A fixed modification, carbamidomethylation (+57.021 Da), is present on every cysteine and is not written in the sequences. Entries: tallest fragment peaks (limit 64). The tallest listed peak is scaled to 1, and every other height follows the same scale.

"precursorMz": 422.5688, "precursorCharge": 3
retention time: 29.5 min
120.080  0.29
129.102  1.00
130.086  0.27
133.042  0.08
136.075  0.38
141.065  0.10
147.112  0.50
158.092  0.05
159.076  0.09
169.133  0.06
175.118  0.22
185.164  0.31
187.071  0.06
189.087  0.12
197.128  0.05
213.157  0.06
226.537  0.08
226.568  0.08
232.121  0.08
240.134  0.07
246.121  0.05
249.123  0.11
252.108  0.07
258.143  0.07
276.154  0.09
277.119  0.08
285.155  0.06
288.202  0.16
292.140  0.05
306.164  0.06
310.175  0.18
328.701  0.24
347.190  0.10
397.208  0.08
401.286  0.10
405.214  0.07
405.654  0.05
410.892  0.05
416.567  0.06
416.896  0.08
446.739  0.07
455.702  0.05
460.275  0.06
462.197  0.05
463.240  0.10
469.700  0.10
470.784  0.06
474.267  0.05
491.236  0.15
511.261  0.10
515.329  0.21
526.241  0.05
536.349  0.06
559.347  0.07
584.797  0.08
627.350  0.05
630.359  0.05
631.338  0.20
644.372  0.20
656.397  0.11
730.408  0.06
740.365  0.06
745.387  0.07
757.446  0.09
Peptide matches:
* EKNHLENLLR	99%
Mods: none | Elemental formula: C54H92N18O17 | Calculated monoisotopic mass: 1264.6888 Da | Error: -3.3 ppm | Bond coverage: 6 of 9 | Source protein: Cell division protein ZapB (Ferpe_1467, H9UDE3) | Residues: 46-55 | Precursor neutral mass: 1264.685 Da
Annotation: 175.118 is y1 | 288.202 is y2 | 401.286 is y3 | 515.329 is y4 | 644.372 is y5 | 258.143 is b2 | 158.092 is y1-NH3 | 627.350 is y5-NH3 | 240.134 is b2-H2O | 491.236 is b4-H2O | 246.121 is b4-H2O++ | 416.567 is precursor-H2O+++ | 416.896 is precursor-NH3+++

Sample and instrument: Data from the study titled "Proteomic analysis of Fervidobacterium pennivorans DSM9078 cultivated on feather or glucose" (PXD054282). The sample was taken from Fervidobacterium pennivorans DSM 9078. Protease used: trypsin. Source instrument: Orbitrap Exploris 480.